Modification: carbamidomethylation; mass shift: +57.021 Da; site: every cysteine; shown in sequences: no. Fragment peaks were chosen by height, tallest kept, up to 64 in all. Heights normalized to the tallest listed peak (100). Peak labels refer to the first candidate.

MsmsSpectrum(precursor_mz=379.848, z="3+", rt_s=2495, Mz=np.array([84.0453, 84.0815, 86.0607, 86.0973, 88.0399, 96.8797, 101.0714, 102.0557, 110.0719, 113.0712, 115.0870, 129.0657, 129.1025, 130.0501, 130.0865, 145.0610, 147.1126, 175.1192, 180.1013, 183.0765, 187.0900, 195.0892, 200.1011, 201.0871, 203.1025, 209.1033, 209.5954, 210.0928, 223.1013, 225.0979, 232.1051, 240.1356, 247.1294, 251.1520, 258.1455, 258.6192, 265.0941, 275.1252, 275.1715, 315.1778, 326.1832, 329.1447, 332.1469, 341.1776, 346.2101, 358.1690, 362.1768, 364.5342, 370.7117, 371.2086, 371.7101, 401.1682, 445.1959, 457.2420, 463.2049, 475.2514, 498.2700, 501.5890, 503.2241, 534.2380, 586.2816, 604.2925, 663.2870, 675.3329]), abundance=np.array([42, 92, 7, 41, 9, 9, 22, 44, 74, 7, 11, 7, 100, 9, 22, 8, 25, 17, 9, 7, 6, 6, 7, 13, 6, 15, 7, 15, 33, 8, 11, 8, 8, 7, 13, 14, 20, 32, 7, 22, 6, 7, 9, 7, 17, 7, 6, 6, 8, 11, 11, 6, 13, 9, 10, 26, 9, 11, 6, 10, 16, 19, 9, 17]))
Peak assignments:
ion	m/z
y1 +K	147.11
y2 +Q	275.17
y3 +A	346.21
y4 +E	475.25
y5 +E	604.29
y6 +A	675.33
b2 +HH	275.13
b4 +TS	463.20
b4²⁺	232.11
b5 +A	534.24
b6 +E	663.29
b6²⁺	332.15
y1-H2O	129.10
y1-NH3	130.09
y2-NH3	258.15
y4-H2O	457.24
y5-H2O	586.28
b3-H2O	358.17
b4-H2O	445.20
b4-H2O²⁺	223.10
b5-H2O²⁺	258.62
a2	247.13
internal EAQ	329.14
internal AEEA	401.17
imm. E-H2O	84.05
imm. K-NH3	84.08
imm. Q	101.07
imm. E	102.06
imm. H	110.07
Proposed sequence: HHTSAEEAQK
Probability: 99%
Modifications: none; Molecular formula: C46H72N16O18; Theoretical neutral mass: 1136.5210 Da; Explained intensity: 66%; Bonds covered: 7 of 9; Source protein: Pre-mRNA-splicing factor ATP-dependent RNA helicase PRP43 (PRP43, P53131); Position in protein: 56-65; Stretches of unproven order: T3-S4

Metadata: The biological source of the sample is Saccharomyces cerevisiae. FLAG-tagged Xrn1 interactome affinity purified from yeast, separated by SDS-PAGE, in-gel trypsin digestion, LC-MS/MS on Q Exactive. Enzymatic digestion was performed using trypsin. MS2 spectra: HCD, acquired on Q Exactive.